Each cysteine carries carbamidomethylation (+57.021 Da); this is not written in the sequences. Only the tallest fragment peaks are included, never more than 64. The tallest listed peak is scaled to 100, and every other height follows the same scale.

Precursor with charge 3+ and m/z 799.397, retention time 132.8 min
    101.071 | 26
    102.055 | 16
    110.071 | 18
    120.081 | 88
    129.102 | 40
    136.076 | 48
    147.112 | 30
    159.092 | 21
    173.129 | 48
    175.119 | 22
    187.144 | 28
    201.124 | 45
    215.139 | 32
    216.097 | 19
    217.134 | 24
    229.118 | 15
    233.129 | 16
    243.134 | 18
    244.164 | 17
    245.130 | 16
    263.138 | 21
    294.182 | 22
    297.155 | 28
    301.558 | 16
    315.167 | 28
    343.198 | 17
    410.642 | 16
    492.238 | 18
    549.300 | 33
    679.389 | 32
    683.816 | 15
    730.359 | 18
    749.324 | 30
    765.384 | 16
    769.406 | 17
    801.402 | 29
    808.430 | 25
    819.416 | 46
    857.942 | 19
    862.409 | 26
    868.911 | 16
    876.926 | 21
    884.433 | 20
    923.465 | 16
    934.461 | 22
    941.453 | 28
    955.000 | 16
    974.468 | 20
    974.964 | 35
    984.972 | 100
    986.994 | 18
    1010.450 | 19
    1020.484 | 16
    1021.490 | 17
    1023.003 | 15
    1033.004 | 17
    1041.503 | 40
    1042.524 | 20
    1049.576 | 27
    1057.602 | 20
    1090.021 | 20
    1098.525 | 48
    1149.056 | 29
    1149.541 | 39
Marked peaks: 263.14 y2 | 679.39 y5 | 808.43 y6 | 1049.58 y8 | 819.42 y13 2+ | 876.93 y14 2+ | 941.45 y15 2+ | 984.97 y16 2+ | 1041.50 y17 2+ | 1098.53 y18 2+ | 1149.06 y19 2+ | 201.12 b2 | 315.17 b3 | 245.13 y2-H2O | 1033.00 y17-NH3 2+ | 1090.02 y18-NH3 2+ | 297.16 b3-H2O | 173.13 a2 | 215.14 int EL-CO | 216.10 int TN | 229.12 int DL | 243.13 int EL | 101.07 imm(Q) | 102.06 imm(E) | 120.08 imm(F)
Best match: VTNLSEDTRESDLQELFRPF
How sure: 99%
Mods: none; Elemental formula: C104H162N28O37; Monoisotopic mass: 2395.1656 Da; Matched intensity: 49%; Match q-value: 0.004; Order not fixed by the main ion series: T8-D12, L13-Q14, L16-R18, P19-F20

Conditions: Biological source: Dreissena rostriformis bugensis. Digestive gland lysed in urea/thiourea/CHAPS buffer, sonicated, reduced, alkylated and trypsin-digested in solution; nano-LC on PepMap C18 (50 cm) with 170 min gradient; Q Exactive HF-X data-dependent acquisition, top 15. Recorded for this sample: material: digestive gland. For digestion, trypsin was used. Mass spectrometer used: Q Exactive HF-X.